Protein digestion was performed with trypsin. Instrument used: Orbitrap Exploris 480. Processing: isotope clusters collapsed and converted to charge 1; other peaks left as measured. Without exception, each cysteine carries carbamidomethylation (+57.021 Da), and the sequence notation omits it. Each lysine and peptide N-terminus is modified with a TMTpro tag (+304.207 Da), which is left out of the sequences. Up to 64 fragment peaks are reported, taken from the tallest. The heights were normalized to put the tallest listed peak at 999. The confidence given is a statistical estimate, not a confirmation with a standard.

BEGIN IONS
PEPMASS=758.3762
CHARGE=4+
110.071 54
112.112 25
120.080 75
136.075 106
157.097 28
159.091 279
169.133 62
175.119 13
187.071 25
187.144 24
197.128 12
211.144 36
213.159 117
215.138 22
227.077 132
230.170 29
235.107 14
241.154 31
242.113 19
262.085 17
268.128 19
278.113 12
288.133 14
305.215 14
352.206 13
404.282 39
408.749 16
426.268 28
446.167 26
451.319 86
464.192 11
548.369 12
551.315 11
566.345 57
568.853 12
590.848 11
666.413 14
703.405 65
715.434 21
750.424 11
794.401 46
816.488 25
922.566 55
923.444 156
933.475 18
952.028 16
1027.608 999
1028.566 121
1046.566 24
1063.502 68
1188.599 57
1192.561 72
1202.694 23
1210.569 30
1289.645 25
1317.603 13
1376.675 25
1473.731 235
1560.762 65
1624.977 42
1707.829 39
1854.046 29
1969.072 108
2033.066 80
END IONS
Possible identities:
* VM(ox)EGGEWTLFSPSTCPDLHDK	confident
Formula: C121[13C]14H206N28[15N]4O42S2; Calculated mass: 3029.4760 Da; Explained intensity: 41%; Order not shown by the fragments: E3-G5, W7-T8, P16-D17
Peak assignments: 451.319: y1, 566.345: y2, 703.405: y3, 352.206: y3++, 816.488: y4, 408.749: y4++, 1028.566: y6, 1188.599: y7, 1289.645: y8, 1376.675: y9, 1473.731: y10, 1560.762: y11, 1707.829: y12, 404.282: b1, 551.315: b2, 794.401: b5, 923.444: b6, 1210.569: b8, 1192.561: b8-H2O, 446.167: internal PSTC, 110.071: H immonium, 120.080: F immonium, 159.091: W immonium, 305.215: cleaved tag